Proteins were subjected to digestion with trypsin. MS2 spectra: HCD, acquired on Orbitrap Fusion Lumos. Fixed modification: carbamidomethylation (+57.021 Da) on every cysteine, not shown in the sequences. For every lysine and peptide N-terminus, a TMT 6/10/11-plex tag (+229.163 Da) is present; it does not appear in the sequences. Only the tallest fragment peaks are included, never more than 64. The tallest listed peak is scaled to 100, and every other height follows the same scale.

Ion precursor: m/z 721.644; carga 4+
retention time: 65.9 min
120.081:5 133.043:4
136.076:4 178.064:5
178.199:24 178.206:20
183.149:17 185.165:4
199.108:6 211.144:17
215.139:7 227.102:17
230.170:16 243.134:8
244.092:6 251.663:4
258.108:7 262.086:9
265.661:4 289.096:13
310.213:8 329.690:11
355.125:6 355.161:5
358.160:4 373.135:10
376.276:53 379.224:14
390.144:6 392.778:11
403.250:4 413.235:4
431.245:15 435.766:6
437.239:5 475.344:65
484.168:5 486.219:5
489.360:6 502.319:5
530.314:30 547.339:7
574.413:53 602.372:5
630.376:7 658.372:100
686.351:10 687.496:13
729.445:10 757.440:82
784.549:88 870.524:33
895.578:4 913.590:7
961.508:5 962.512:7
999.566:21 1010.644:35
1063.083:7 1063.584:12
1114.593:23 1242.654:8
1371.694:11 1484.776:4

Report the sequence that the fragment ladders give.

With a charge of 4+, the precursor at m/z 721.644 amounts to 2882.547 Da as a neutral molecule.

The y ions, taken from the C-terminus, build up from water plus a proton (19.018):
y1 376.276: +357.258 = K(+229.16)
y2 475.344: +99.068 = V
y3 574.413: +99.069 = V
y4 687.496: +113.083 = L/I
y5 784.549: +97.053 = P
y6 913.590: +129.041 = E
y7 1010.644: +97.054 = P
Gap from the last y ion to MH+: 1872.91 = residues not identified by this step

b series, reading in from the N-terminus, initial value a proton (1.007):
b? 431.245: +430.238 = a gap, perhaps N + S, after taking off the terminal +229.16
b? 530.314: +99.069 = V
b? 658.372: +128.058 = Q
b? 757.440: +99.068 = V
b? 870.524: +113.084 = L/I
b? 999.566: +129.042 = E
b? 1114.593: +115.027 = D
b? 1242.654: +128.061 = Q
b? 1371.694: +129.040 = E
b? 1484.776: +113.082 = L/I

b 1484.776 plus y 1010.644 differs from the neutral mass plus two protons by 389.14 = residues not identified by this step

The steps fix (430.238 Da)VQVLEDQEL(389.14 Da)PEPLVVK, where a mass stands for residues that they leave open. Mass does not tell L from I, so L stands for either.

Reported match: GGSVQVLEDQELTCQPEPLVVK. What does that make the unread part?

430.238 = [TMT6plex]-GGS (calculated 430.238)
389.14 = TC[Carbamidomethyl]Q (calculated 389.137)
Peptide mass: 2882.547 Da (calculated).

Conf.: 0.99
Explained peaks: 376.276 = y1, 475.344 = y2, 574.413 = y3, 687.496 = y4, 784.549 = y5, 392.778 = y5 2+, 913.590 = y6, 1010.644 = y7, 431.245 = b3, 530.314 = b4, 658.372 = b5, 757.440 = b6, 870.524 = b7, 999.566 = b8, 1114.593 = b9, 1242.654 = b10, 1371.694 = b11, 1484.776 = b12, 895.578 = y6-H2O, 413.235 = b3-H2O, 403.250 = a3, 502.319 = a4, 630.376 = a5, 729.445 = a6, 183.149 = int PL-CO, 199.108 = int PE-CO, 211.144 = int PL, 215.139 = int LT, 227.102 = int PE, 243.134 = int LE, 244.092 = int DQ, 258.108 = int QE, 262.086 = int TC, 289.096 = int CQ, 310.213 = int PLV, 355.125 = int EDQ-H2O, 355.161 = int QPE, 358.160 = int LED, 373.135 = int EDQ, 390.144 = int TCQ, 437.239 = int PEPL, 486.219 = int LEDQ, 133.043 = immonium C(cam), 230.170 = intact tag